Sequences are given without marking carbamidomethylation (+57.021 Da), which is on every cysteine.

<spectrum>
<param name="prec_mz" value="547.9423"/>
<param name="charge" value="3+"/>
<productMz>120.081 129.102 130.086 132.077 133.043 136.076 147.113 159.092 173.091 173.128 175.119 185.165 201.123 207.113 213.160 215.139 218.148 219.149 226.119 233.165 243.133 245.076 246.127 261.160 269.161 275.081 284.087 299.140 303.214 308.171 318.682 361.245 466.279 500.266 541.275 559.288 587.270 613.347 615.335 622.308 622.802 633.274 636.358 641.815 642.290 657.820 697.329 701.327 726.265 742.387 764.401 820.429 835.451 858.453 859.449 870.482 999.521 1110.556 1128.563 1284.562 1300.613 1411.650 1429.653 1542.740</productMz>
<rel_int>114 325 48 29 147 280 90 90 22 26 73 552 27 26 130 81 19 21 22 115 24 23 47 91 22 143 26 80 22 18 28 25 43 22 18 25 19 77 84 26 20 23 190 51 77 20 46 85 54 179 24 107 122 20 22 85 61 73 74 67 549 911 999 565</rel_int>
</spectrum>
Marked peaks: 147.11 is y1 +K, 303.21 is y2 +R, 466.28 is y3 +Y, 613.35 is y4 +F, 742.39 is y5 +E, 870.48 is y6 +K, 999.52 is y7 +E, 500.27 is y7²⁺, 1128.56 is y8 +E, 622.31 is y9²⁺ +D, 1300.61 is y10 +G, 1429.65 is y11 +E, 1542.74 is y12 +L, 213.16 is b2 +VL, 129.10 is y1-H2O, 130.09 is y1-NH3, 1110.56 is y8-H2O, 641.82 is y10-H2O²⁺, 642.29 is y10-NH3²⁺, 1411.65 is y11-H2O, 185.17 is a2, 215.14 is internal LE-CO, 243.13 is internal LE, 245.08 is internal DE, 120.08 is F immonium, 136.08 is Y immonium
Candidate sequences:
1. VLEGDEEKEFYRK, very high, 99%
Mods: none
Formula: C73H112N18O25
Share of listed intensity explained: 73%
Backbone bonds with an ion: 12 of 12
Precursor neutral mass: 1640.805 Da
Residues the ladder does not order: none

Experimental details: Sample source (organism): Nematostella vectensis. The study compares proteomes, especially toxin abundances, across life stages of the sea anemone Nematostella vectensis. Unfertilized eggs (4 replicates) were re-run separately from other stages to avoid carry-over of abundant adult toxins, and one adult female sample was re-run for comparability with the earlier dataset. The digestion used trypsin. Acquisition instrument: Q Exactive. Where isotope peaks gave a fragment's charge, it was converted to its singly charged m/z.